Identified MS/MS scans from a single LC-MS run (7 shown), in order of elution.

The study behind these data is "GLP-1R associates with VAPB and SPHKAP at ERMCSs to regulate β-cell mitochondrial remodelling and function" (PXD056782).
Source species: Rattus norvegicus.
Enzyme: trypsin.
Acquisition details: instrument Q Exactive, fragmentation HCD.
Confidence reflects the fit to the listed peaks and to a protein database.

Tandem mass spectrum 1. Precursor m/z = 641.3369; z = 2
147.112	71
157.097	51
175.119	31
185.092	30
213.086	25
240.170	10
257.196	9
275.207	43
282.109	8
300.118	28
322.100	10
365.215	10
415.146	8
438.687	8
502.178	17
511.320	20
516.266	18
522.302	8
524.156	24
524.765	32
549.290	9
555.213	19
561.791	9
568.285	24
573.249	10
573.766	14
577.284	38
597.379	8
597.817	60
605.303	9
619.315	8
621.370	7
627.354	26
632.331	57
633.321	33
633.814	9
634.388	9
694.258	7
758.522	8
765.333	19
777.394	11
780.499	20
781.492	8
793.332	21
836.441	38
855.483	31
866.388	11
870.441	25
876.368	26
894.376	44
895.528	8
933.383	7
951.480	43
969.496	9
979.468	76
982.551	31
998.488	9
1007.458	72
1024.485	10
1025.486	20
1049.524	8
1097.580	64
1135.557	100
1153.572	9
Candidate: SPDSDVAVTLKK with a sodium ion in place of a proton (+21.982 Da) (unlocalised) (probable)
Assignments:
147.112  y1
275.207  y2
758.522  y7
895.528  y8
982.551  y9
1097.580  y10
549.290  y10^2+
597.817  y11^2+
185.092  b2
300.118  b3
524.156  b5
694.258  b7
793.332  b8
894.376  b9
1007.458  b10
1135.557  b11
568.285  b11^2+
257.196  y2-H2O
282.109  b3-H2O
876.368  b9-H2O
157.097  a2
765.333  a8
866.388  a9
979.468  a10
632.331  precursor-H2O^2+
213.086  int PD

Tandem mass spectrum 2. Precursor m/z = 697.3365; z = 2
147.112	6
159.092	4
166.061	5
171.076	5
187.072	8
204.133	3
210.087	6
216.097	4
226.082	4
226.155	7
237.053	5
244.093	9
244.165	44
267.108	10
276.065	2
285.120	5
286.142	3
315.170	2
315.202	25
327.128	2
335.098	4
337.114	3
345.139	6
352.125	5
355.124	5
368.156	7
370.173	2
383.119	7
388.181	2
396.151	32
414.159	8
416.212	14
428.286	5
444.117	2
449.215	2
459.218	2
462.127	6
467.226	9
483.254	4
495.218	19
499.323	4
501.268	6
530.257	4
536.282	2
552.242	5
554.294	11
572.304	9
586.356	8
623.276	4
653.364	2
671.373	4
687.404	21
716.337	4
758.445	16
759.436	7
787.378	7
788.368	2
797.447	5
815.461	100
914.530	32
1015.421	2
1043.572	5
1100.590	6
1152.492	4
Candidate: C[+31.9898]TGGEVGATSALAPK (probable)
Monoisotopic mass: 1392.6555 Da
Assignments:
147.112  y1
244.165  y2
315.202  y3
428.286  y4
499.323  y5
586.356  y6
687.404  y7
758.445  y8
815.461  y9
914.530  y10
1043.572  y11
1100.590  y12
237.053  b2
226.155  y2-H2O
797.447  y9-H2O
276.065  b3-H2O
462.127  b5-H2O
187.072  int GE
216.097  int TGG
226.082  int GGE-H2O
244.093  int GGE
286.142  int GEV
345.139  int TGGE

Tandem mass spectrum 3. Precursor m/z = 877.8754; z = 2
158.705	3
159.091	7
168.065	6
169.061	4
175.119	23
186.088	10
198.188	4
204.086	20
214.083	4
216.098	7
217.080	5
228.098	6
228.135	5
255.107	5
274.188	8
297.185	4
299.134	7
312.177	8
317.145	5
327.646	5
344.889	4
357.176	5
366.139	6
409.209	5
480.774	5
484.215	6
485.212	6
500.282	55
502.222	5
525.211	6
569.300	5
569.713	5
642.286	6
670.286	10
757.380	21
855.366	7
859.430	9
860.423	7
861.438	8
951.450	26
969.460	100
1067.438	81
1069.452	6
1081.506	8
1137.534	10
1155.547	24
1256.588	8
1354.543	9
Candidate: GQSQTWPDTSS[+79.9663]PEVR (probable)
Monoisotopic mass: 1753.7309 Da | Protein: Serine/arginine repetitive matrix 2 (Srrm2, A0A8I6A2Y2)
Assignments:
175.119  y1
274.188  y2
500.282  y4
855.366  y7
1067.438  y9
1354.543  y11
186.088  b2
502.222  b5
569.300  y5-H3PO4
757.380  y7-H3PO4
969.460  y9-H3PO4
525.211  y9-H2O^2+
1155.547  y10-H3PO4
1256.588  y11-H3PO4
169.061  b2-NH3
255.107  b3-H2O
484.215  b5-H2O
670.286  b6-H2O
216.098  int QS
217.080  int DT
299.134  int SQT-H2O
317.145  int SQT
159.091  immonium W

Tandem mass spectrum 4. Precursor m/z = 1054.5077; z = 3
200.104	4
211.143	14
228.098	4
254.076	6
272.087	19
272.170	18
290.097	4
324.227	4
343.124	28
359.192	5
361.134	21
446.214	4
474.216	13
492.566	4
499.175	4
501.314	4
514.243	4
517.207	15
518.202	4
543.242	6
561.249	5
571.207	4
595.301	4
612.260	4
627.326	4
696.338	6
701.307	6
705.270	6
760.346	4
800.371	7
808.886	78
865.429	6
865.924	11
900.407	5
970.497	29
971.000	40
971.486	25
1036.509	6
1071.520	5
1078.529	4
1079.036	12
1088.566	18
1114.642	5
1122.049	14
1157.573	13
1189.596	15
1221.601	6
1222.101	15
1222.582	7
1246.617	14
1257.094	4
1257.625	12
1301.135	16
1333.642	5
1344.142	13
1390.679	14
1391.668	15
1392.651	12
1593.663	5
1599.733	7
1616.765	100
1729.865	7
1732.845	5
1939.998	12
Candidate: DSSALSSAQASSEPLLPEGSGPSSSQMATKPR at M+1 (secure)
Monoisotopic mass: 3159.4990 Da | Protein: C3H1-type domain-containing protein (Zc3h11a, A0ABK0LL44)
Assignments:
272.170  y2
501.314  y4
1189.596  y11
595.301  y11^2+
1246.617  y12
1333.642  y13
1390.679  y14
1616.765  y16
808.886  y16^2+
1729.865  y17
865.429  y17^2+
1939.998  y19
970.497  y19^2+
1078.529  y21^2+
1122.049  y22^2+
1157.573  y23^2+
1221.601  y24^2+
1344.142  y27^2+
290.097  b3
361.134  b4
474.216  b5
561.249  b6
1599.733  y16-NH3
800.371  y16-NH3^2+
1391.668  y28-H2O^2+
272.087  b3-H2O
343.124  b4-H2O
543.242  b6-H2O
701.307  b8-H2O
900.407  b10-H2O
200.104  int AQ
211.143  int PL
324.227  int PLL
359.192  int SSAL
865.924  y17^2+ isotope
971.000  y19^2+ isotope
1079.036  y21^2+ isotope
1222.101  y24^2+ isotope

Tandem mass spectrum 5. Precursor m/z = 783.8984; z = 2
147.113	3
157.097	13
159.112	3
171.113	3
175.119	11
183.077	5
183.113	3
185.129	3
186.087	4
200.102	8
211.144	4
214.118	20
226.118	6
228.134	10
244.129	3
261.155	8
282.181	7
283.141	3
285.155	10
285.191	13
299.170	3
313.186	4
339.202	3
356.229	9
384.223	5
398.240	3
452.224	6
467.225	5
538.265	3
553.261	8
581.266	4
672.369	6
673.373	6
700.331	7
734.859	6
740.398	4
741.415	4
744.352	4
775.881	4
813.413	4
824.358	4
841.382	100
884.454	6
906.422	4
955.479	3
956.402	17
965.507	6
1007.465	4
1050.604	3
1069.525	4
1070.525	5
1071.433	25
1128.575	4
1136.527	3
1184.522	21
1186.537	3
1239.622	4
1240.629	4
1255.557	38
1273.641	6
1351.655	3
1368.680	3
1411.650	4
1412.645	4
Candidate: AQQGLNAALFYENK (probable)
Monoisotopic mass: 1565.7838 Da | Termini: one end was not made by the enzyme
Assignments:
147.113  y1
261.155  y2
553.261  y4
700.331  y5
813.413  y6
884.454  y7
955.479  y8
1069.525  y9
1239.622  y11
200.102  b2
244.129  y2-NH3
183.077  b2-NH3
1070.525  y9 isotope
1240.629  y11 isotope

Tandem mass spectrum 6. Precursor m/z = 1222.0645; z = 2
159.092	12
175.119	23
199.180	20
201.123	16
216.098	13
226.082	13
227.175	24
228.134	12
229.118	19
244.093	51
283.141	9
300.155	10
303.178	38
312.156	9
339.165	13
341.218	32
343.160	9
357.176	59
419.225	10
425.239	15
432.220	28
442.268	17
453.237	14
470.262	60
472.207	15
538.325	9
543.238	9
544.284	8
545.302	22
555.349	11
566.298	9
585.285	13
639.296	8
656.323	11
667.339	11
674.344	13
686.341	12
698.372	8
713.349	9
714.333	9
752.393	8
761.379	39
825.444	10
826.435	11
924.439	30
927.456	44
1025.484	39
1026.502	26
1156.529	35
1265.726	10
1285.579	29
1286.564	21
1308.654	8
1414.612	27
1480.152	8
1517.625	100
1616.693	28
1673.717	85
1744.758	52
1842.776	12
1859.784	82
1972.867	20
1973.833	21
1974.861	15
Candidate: ILNEIDAGVCEEMTYSEIEQR at M+1 (secure)
Monoisotopic mass: 2441.1090 Da | Protein: 6-phosphofructo-2-kinase/fructose-2,6-bisphosphatase 2 (Pfkfb2, Q9JJH5)
Assignments:
175.119  y1
303.178  y2
432.220  y3
545.302  y4
674.344  y5
761.379  y6
924.439  y7
1025.484  y8
1156.529  y9
1285.579  y10
1414.612  y11
1517.625  y12
1616.693  y13
1673.717  y14
1744.758  y15
1859.784  y16
1972.867  y17
227.175  b2
341.218  b3
470.262  b4
698.372  b6
826.435  b8
453.237  b4-NH3
199.180  a2
442.268  a4
201.123  int ID-CO
216.098  int NE-CO
226.082  int NE-H2O
228.134  int LN
229.118  int ID
244.093  int NE
300.155  int IDA
339.165  int LNE-H2O
343.160  int DAGV
357.176  int LNE
472.207  int NEID

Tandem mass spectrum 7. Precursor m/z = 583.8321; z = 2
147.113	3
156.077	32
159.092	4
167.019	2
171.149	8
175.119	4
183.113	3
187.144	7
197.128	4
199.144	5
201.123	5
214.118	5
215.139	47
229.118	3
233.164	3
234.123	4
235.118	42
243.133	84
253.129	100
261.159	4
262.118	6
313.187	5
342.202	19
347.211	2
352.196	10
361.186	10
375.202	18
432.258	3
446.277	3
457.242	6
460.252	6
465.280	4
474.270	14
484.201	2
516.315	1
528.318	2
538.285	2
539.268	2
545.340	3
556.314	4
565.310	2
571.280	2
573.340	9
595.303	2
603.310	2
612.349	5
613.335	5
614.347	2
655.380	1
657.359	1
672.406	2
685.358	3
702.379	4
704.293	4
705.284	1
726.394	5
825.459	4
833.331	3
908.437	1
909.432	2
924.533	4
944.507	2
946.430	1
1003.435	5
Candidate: IEVVNFLVPH (secure)
Monoisotopic mass: 1165.6495 Da | Protein: Erlin-2 (Erlin2, B5DEH2) | Termini: one end was not made by the enzyme
Assignments:
156.077  y1
253.129  y2
352.196  y3
465.280  y4
612.349  y5
726.394  y6
825.459  y7
924.533  y8
243.133  b2
342.202  b3
702.379  b6
235.118  y2-H2O
538.285  b5-NH3
685.358  b6-NH3
215.139  a2
171.149  int VV-CO
197.128  int VP
199.144  int VV
201.123  int EV-CO
214.118  int VN
229.118  int EV
233.164  int FL-CO
234.123  int NF-CO
261.159  int FL
262.118  int NF
313.187  int VVN
361.186  int VNF
375.202  int NFL
460.252  int VVNF
474.270  int VNFL